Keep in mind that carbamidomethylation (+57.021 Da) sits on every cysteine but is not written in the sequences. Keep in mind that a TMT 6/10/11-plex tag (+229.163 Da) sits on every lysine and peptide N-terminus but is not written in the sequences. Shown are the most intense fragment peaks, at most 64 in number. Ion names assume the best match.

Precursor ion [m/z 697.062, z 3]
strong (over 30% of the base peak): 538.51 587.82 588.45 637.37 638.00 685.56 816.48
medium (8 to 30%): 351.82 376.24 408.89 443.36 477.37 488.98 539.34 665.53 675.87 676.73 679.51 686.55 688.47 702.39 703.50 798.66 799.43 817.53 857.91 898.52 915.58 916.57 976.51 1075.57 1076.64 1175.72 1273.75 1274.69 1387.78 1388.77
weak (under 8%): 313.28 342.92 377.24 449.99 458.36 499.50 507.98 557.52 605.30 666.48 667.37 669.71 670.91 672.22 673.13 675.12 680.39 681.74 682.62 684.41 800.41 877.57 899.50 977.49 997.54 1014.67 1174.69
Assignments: b_8++ at 538.51; b_9++ at 587.82; b_11-H2O++ at 685.56; b_10++ at 637.37; y_5+ at 816.48; y_5+ iso1 at 817.53; y_4++ at 351.82; y_2+ at 477.37; b_8+ at 1075.57; y_5-NH3+ at 799.43; b_7++ at 488.98; y_5++ at 408.89; y_1+ at 376.24; b_14++ at 857.91; y_6-NH3+ at 898.52; b_7+ at 976.51; y_6+ at 915.58; b_10+ at 1273.75; y_4+ at 702.39; b_11+ at 1387.78; y_6+ iso1 at 916.57; b_9+ at 1174.69; y_3+ at 605.30; y_7++ at 507.98; b_7+ iso1 at 977.49; y_4-H2O+ at 684.41; y_6-NH3+ iso1 at 899.50; b_6+ at 877.57; y_1+ iso1 at 377.24; y_6++ at 458.36; y_5-NH3+ iso1 at 800.41; y_8++ at 557.52; y_7+ at 1014.67
Best hit: GTLTDCVVVVNPQTK (high, 99%)
Mods: only the fixed ones; Share of listed intensity explained: 60%; Cleavages seen: 9 of 14; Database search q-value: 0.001; Protein match: Heterogeneous nuclear ribonucleoprotein A0 (Hnrnpa0, Q9CX86); Species: Mus musculus; Observed mass: 2088.164 Da; Order not fixed by the main ion series: G1-C6

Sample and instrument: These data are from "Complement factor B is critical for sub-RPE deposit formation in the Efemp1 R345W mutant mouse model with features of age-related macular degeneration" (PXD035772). The sample comes from Mus musculus. The proteins were cleaved with trypsin. Recorded with CID fragmentation (instrument: Orbitrap Fusion Lumos). MS2 resolution: low (0.5 m/z tolerance).